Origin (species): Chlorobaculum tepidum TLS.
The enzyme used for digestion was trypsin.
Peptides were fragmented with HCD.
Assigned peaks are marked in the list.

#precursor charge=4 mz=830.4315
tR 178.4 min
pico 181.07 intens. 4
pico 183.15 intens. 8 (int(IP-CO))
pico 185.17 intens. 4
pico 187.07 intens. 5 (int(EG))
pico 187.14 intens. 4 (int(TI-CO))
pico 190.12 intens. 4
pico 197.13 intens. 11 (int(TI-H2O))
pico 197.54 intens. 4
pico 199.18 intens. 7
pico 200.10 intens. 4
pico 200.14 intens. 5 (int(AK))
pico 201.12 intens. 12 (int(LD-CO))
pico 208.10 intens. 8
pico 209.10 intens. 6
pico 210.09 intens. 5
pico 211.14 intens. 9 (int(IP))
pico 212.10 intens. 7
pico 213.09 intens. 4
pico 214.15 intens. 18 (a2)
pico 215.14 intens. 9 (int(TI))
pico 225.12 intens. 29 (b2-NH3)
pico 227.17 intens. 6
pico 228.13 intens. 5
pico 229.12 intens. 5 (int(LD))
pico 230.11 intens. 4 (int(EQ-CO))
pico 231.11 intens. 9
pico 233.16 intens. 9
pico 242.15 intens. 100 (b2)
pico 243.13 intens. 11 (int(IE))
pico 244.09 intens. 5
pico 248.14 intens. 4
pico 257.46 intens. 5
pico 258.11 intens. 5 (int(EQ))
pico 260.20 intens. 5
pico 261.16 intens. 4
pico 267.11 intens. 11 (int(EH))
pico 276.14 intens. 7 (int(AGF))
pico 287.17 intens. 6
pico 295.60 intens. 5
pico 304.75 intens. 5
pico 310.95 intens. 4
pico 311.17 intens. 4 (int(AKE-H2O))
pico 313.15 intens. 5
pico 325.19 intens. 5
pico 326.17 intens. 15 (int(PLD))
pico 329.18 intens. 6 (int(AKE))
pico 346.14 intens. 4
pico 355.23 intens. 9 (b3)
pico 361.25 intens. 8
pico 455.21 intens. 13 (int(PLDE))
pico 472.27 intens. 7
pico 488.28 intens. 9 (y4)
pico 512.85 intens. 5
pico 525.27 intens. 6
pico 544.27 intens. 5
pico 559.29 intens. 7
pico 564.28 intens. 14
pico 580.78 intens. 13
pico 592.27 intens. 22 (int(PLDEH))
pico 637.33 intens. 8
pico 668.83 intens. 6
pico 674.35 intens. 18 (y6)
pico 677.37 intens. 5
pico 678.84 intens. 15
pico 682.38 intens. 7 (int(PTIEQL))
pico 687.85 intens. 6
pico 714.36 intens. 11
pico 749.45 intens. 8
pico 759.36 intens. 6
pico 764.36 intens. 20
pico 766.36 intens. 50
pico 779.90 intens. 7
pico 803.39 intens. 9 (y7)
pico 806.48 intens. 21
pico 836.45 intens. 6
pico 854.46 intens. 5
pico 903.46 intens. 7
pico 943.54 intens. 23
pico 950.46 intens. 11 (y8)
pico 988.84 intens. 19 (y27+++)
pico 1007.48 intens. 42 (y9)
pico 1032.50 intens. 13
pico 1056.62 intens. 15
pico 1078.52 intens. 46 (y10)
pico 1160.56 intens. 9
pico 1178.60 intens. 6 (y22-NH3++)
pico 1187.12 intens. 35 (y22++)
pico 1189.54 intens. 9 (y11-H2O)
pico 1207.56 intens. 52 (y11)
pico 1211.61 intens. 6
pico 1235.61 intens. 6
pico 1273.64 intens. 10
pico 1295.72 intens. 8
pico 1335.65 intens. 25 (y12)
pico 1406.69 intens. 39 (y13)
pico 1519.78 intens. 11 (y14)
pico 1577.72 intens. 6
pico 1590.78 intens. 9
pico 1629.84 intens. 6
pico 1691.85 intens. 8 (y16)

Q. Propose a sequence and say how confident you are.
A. {"IQIPLDEHPTIEQLTALAKEAGFEGEIAER": 0.90}
Further peaks fit a co-eluting peptide: TAQFDLENLHNNTELGIHAASVGGSWQTVIHGFAGLTLK (5+), giving y2 260.20, y3 361.25, y7 749.45, y8 806.48, y9 943.54, b9 1032.50, y10 1056.62